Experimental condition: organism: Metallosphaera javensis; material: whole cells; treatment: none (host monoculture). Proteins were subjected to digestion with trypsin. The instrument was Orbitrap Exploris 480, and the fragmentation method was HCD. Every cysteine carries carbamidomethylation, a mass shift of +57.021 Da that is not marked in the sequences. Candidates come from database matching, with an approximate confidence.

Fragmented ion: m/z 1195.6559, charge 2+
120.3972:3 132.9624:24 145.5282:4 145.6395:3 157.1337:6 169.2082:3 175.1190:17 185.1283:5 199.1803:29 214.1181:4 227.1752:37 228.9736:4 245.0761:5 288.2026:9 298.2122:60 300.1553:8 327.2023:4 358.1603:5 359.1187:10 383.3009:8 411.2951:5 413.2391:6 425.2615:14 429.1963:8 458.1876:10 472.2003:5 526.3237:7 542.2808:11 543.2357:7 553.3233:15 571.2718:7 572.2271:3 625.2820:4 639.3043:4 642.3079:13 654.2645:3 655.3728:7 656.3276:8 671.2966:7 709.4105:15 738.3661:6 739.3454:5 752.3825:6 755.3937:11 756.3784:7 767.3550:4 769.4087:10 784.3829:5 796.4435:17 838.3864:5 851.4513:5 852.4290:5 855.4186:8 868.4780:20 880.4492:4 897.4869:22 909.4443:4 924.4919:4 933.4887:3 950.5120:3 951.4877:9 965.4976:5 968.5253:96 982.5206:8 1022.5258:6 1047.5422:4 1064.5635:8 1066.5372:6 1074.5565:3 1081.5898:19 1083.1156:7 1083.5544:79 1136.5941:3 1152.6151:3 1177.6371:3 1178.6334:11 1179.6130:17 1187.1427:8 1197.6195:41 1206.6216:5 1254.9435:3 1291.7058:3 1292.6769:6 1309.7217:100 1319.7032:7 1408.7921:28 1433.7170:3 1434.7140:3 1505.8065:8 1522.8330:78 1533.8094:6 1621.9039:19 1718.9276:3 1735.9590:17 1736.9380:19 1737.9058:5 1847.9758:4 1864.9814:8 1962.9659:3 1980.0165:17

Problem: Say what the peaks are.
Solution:
* 157.1337 = internal-IA-CO
* 175.1190 = y1
* 185.1283 = internal-IA
* 199.1803 = a2
* 214.1181 = internal-NV
* 227.1752 = b2
* 245.0761 = internal-DE
* 288.2026 = y2
* 298.2122 = b3
* 300.1553 = internal-AID
* 327.2023 = internal-NVL
* 358.1603 = internal-IDE
* 359.1187 = internal-DEN
* 383.3009 = a4
* 411.2951 = b4
* 413.2391 = internal-IAID
* 425.2615 = y3
* 429.1963 = internal-AIDE
* 458.1876 = internal-DENV
* 472.2003 = internal-IDEN
* 526.3237 = b5
* 553.3233 = y4
* 655.3728 = b6
* 709.4105 = y6
* 752.3825 = b7-NH3
* 769.4087 = b7
* 796.4435 = y7
* 851.4513 = b8-NH3
* 868.4780 = b8
* 897.4869 = y8
* 924.4919 = y17-NH3^2
* 950.5120 = y9-H2O
* 965.4976 = b9-NH3
* 968.5253 = y9
* 982.5206 = b9
* 1064.5635 = b10-NH3
* 1066.5372 = y10-NH3
* 1081.5898 = b10
* 1083.5544 = y10
* 1177.6371 = b11-NH3
* 1178.6334 = y11-H2O
* 1179.6130 = y11-NH3
* 1187.1427 = p-NH3^2
* 1291.7058 = y12-H2O
* 1309.7217 = y12
* 1408.7921 = y13
* 1505.8065 = y14-NH3
* 1522.8330 = y14
* 1621.9039 = y15
* 1718.9276 = y16-NH3
* 1735.9590 = y16
* 1847.9758 = y17-NH3
* 1864.9814 = y17
* 1980.0165 = y18

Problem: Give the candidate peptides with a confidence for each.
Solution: {"IIAIDENVNVLIDATSGVQHLR": "very high, 99%"}